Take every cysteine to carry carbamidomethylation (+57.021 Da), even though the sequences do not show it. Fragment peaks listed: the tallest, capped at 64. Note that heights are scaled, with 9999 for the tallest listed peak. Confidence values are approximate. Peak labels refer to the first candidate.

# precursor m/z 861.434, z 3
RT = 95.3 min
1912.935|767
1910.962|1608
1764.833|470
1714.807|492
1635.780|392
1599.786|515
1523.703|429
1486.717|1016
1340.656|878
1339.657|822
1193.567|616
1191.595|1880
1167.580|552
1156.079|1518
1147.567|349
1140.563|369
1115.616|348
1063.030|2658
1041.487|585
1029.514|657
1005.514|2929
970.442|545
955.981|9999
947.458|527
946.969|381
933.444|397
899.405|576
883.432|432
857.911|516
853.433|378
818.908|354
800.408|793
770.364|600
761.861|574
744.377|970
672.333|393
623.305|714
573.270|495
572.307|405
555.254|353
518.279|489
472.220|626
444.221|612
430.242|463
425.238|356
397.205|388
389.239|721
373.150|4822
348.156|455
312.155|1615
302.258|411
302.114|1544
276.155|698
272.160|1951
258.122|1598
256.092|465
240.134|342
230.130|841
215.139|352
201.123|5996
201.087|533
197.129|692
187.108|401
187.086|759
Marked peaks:
m/z 276.155: y2 +EK
m/z 389.239: y3 +L
m/z 518.279: y4 +E
m/z 744.377: y6 +PE
m/z 1029.514: y8 +RE
m/z 1339.657: y10 +FY
m/z 1486.717: y11 +F
m/z 1599.786: y12 +L
m/z 800.408: y12++
m/z 1714.807: y13 +D
m/z 857.911: y13++
m/z 1910.962: y15 +PV
m/z 955.981: y15++
m/z 1005.514: y16++ +V
m/z 1063.030: y17++ +D
m/z 1156.079: y18++ +W
m/z 1191.595: y19++ +A
m/z 201.123: b2 +TV
m/z 272.160: b3 +A
m/z 573.270: b5 +WD
m/z 672.333: b6 +V
m/z 946.969: y15-H2O++
m/z 947.458: y15-NH3++
m/z 1147.567: y18-NH3++
m/z 555.254: b5-H2O
m/z 197.129: int. VP
m/z 230.130: int. AW-CO
m/z 258.122: int. AW
m/z 302.114: int. WD
m/z 312.155: int. DVP
m/z 373.150: int. AWD
m/z 425.238: int. PVDL
m/z 472.220: int. VAWD
m/z 572.307: int. PVDLF
m/z 1340.656: y10 13C
Peptide: TVAWDVPVDLFFYREPEELEK, high
Chemical formula: C122H176N26O36 | Matched intensity: 78% | Bonds covered: 14 of 20 | From protein: Small ribosomal subunit protein uS2 (Esi_0110_0002, D7FHP2) | Position in protein: 194-214 | Taxon: Ectocarpus siliculosus | Observed mass: 2581.280 Da

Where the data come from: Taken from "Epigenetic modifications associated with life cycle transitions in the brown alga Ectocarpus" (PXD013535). The biological material was derived from Ectocarpus siliculosus. The sample: strain: Ec32; material: histones from isolated nuclei; extract: acid-extracted histones, SDS-PAGE gel band, protease digest. Proteolytic enzyme: trypsin. Instrument and fragmentation method: Q Exactive HF-X, HCD.